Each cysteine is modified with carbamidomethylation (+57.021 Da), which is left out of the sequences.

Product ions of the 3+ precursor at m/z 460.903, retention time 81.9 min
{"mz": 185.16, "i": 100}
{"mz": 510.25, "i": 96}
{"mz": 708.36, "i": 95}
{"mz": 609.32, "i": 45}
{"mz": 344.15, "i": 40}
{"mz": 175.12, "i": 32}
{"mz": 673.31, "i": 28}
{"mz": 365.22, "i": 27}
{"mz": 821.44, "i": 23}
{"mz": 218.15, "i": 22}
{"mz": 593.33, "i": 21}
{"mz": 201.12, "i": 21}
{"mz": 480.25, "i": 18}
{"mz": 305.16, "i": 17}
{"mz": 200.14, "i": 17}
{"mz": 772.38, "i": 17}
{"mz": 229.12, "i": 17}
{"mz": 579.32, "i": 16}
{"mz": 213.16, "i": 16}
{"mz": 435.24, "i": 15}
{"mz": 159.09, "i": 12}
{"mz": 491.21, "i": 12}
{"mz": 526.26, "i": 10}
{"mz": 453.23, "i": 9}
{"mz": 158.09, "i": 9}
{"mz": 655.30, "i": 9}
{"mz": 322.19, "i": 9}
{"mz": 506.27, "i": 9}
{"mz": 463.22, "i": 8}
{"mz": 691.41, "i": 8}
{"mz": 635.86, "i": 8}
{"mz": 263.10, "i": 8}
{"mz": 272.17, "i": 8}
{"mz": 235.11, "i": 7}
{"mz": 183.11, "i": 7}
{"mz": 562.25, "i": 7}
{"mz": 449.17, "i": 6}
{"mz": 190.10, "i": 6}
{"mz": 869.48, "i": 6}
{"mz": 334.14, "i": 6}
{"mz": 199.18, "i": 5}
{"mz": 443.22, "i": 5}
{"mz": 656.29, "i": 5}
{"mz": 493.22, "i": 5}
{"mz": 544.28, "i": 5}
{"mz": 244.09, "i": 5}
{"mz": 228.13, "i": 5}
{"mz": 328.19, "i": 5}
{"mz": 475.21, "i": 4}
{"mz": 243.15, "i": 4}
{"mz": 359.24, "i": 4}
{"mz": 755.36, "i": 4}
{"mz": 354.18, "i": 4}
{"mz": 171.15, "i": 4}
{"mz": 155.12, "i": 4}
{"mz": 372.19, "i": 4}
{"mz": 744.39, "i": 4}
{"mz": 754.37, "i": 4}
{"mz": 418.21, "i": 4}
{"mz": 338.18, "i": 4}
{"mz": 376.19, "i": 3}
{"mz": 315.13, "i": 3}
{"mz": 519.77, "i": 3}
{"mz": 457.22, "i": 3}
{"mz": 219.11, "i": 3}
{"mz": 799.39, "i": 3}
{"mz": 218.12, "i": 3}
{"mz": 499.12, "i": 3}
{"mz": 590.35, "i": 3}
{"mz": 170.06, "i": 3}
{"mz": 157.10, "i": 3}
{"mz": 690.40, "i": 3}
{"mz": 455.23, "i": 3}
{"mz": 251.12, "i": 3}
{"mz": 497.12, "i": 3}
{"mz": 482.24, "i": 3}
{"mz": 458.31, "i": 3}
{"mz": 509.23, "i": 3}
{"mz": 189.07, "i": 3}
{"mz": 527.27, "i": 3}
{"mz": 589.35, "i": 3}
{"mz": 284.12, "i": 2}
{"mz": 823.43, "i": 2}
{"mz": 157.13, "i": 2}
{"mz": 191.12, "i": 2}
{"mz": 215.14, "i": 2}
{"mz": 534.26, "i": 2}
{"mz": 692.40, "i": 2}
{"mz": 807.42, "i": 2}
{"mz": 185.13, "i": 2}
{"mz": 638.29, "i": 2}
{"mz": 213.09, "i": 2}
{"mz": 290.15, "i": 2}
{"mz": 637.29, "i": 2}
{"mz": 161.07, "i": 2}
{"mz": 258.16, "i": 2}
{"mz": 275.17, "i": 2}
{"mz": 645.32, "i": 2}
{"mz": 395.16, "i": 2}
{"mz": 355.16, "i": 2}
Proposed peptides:
* KNEATEVVGMFR, 99%
Modified residues: none; Formula: C59H97N17O19S; Monoisotopic mass: 1379.6867 Da; Protein's organism: Ruegeria pomeroyi; Order not fixed by the main ion series: K1-N2
Peaks accounted for:
y(1)-NH3+: 158.09
y(1)+: 175.12
b(2)+: 243.15
y(5)++: 305.16
int. NEA: 315.13
y(2)+: 322.19
int. EVV: 328.19
b(3)-H2O+: 354.18
b(3)-NH3+: 355.16
b(3)+: 372.19
b(4)+: 443.22
y(3)+: 453.23
p-NH3+++: 455.23
y(4)-NH3+: 493.22
y(4)+: 510.25
b(5)-H2O+: 526.26
b(5)+: 544.28
y(5)+: 609.32
a(6)+: 645.32
b(6)-H2O+: 655.30
b(6)-NH3+: 656.29
b(6)+: 673.31
a(7)+: 744.39
b(7)-H2O+: 754.37
b(7)-NH3+: 755.36
b(7)+: 772.38

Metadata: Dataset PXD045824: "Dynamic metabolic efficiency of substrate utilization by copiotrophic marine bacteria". The study covers Alteromonas macleodii and Ruegeria pomeroyi DSS-3. Experimental condition: strain: DSS-3; material: cells; medium: glucose + acetate. Protease: trypsin. For these measurements the instrument was Orbitrap Fusion.